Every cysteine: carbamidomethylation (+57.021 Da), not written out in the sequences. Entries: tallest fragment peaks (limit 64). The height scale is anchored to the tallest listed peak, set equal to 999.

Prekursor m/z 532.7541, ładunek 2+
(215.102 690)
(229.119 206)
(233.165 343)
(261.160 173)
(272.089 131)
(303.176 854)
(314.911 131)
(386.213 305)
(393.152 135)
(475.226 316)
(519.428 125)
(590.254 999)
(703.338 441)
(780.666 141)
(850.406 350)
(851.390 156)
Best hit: DVFIDGDQR
Match probability: 99%
Other candidates: none
Modified residues: none | Theoretical neutral mass: 1063.4934 Da | Precursor mass error: +0.2 ppm | Bonds covered: 5 of 8 | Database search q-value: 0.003 | Source protein: Photosystem II extrinsic protein U (psbU, P74765) | Residues: 124-132 | Precursor neutral mass: 1063.494 Da | Cleavage: one end was not made by the enzyme
Identified fragments:
y5: 590.254
y2: 303.176
b2: 215.102
y6: 703.338
y7: 850.406
internal FI-CO: 233.165
y4: 475.226
internal ID: 229.119
internal FI: 261.160

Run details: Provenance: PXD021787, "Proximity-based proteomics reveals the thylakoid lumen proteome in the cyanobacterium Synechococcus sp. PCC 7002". The study's record names Synechococcus sp. and Picosynechococcus sp. PCC 7002. Peptides were generated by digestion with trypsin. Spectra from Q Exactive HF-X. Charge deconvolution was applied to those fragments whose charge was readable.